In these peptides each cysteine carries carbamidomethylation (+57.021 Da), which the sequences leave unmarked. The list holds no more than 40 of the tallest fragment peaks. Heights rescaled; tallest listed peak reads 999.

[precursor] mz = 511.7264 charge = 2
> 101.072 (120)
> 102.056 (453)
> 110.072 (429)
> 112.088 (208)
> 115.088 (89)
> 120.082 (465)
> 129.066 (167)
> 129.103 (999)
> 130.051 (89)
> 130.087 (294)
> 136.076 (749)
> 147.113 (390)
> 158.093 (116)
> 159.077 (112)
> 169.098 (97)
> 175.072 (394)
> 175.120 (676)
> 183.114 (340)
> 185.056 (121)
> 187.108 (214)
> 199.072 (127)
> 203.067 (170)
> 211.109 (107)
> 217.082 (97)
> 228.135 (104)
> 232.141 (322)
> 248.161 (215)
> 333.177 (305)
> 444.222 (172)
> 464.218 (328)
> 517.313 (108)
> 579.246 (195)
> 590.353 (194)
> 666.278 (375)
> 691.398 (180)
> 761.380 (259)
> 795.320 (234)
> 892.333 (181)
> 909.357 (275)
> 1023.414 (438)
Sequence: LNESDMGEK (99%)
Modified residues: none
Elemental formula: C40H67N11O18S
Precursor mass error: -0.4 ppm
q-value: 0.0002
Observed mass: 1021.438 Da
Stretches of unproven order: G7-E8
Interpreted peaks: imm(E) (102.056), y1-H2O (129.103), y1-NH3 (130.087), y1 (147.113), b2-NH3 (211.109), b2 (228.135), y3 (333.177), y4 (464.218), y5 (579.246), y6 (666.278), y7 (795.320), y8-NH3 (892.333), y8 (909.357)

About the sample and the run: This one is from Arabidopsis thaliana. Experimental condition: material: aerial tissues of seedlings; time: 2 weeks old; extract: anti-GFP co-immunoprecipitation after formaldehyde crosslinking. The proteins had been digested by trypsin. Instrument = Q Exactive. Peaks come from MaxQuant's processed lists, in which most multiply charged fragments are given as 1+.